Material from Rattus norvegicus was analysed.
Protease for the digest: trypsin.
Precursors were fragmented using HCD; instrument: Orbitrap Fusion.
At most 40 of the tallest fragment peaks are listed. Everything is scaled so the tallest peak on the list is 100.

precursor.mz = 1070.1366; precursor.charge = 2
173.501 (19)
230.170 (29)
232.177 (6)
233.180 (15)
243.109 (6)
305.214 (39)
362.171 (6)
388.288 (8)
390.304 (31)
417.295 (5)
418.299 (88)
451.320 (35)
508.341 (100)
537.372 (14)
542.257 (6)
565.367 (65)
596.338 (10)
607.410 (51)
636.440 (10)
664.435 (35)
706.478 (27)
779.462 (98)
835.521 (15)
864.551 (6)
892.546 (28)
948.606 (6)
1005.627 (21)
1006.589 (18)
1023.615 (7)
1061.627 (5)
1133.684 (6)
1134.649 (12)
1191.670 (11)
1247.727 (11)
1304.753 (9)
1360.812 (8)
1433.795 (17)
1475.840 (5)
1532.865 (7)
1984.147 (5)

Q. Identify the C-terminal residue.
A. That is lysine (K).

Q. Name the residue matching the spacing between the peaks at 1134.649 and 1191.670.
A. A difference of 57.021 is observed; it matches glycine (G), residue mass 57.021.

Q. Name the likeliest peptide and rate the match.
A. (+304.21)-LFVDINQGLEVVGK(+304.21)
Confidence: confident
Next best: none in contention

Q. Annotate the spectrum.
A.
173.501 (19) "unknown"
230.170 (29) "unknown"
232.177 (6) "unknown"
233.180 (15) "unknown"
243.109 (6) "internal-NQ"
305.214 (39) "intact tag"
362.171 (6) "internal-FVD"
388.288 (8) "unknown"
390.304 (31) "a1"
417.295 (5) "unknown"
418.299 (88) "b1"
451.320 (35) "y1"
508.341 (100) "y2"
537.372 (14) "a2"
542.257 (6) "unknown"
565.367 (65) "b2"
596.338 (10) "unknown"
607.410 (51) "y3"
636.440 (10) "a3"
664.435 (35) "b3"
706.478 (27) "y4"
779.462 (98) "b4"
835.521 (15) "y5"
864.551 (6) "a5"
892.546 (28) "b5"
948.606 (6) "y6"
1005.627 (21) "y7"
1006.589 (18) "b6"
1023.615 (7) "unknown"
1061.627 (5) "precursor-NH3++"
1133.684 (6) "y8"
1134.649 (12) "b7"
1191.670 (11) "b8"
1247.727 (11) "y9"
1304.753 (9) "b9"
1360.812 (8) "y10"
1433.795 (17) "b10"
1475.840 (5) "y11"
1532.865 (7) "b11"
1984.147 (5) "unknown"

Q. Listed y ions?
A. y1, y2, y3, y4, y5, y6, y7, y8, y9, y10 and y11.

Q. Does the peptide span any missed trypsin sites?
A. No missed sites.

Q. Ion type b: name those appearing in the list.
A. b1, b2, b3, b4, b5, b6, b7, b8, b9, b10 and b11.

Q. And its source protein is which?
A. Inter alpha-trypsin inhibitor, heavy chain 4 (Itih4, F7EYF5), residues 769 to 782.